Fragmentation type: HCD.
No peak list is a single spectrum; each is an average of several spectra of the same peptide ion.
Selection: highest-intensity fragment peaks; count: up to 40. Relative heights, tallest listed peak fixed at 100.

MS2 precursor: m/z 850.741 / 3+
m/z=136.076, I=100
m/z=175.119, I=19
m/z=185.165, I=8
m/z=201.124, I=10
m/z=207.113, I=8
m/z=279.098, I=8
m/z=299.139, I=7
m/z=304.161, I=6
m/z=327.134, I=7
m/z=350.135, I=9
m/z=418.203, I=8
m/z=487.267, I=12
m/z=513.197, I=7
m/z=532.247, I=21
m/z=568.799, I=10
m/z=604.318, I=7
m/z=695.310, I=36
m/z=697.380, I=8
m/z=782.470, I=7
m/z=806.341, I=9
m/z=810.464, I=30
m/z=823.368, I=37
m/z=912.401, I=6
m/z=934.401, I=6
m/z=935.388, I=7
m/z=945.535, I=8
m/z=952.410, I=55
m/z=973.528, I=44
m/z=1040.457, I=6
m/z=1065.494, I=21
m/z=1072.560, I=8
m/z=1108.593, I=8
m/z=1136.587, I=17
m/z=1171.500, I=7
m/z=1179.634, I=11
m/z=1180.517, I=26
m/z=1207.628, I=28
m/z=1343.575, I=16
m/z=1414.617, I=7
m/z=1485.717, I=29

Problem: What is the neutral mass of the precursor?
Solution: The neutral mass is 2549.201 Da, from (m/z − 1.00728) × 3.

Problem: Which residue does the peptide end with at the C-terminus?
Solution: Arginine, i.e. R.

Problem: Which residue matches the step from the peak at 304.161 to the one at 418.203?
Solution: Observed difference: 114.042. Matching residue: asparagine (N). Residue mass: 114.043.

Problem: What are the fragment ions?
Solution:
imm(Y): 136.076
y1: 175.119
internal YD: 279.098
internal YY-CO: 299.139
y2: 304.161
internal YY: 327.134
internal AYD: 350.135
y3: 418.203
b8++: 487.267
internal YAYD: 513.197
y4: 532.247
b9++: 568.799
b10++: 604.318
y5: 695.310
b6: 697.380
a7: 782.470
y6-NH3: 806.341
b7: 810.464
y6: 823.368
y7-H2O: 934.401
y7-NH3: 935.388
a8: 945.535
y7: 952.410
b8: 973.528
y8: 1065.494
a9: 1108.593
b9: 1136.587
a10: 1179.634
y9: 1180.517
b10: 1207.628
y10: 1343.575
y11: 1414.617
b12: 1485.717

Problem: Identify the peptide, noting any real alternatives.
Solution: VMNRPVIYYAYDIEQYNNER
Certainty: confident
Close rivals: none close

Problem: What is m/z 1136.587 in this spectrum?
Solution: That peak, m/z 1136.587, is b9: the first 9 residues (VMNRPVIYY), charge 1+.

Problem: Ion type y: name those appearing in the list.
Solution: y1, y2, y3, y4, y5, y6, y7, y8, y9, y10 and y11.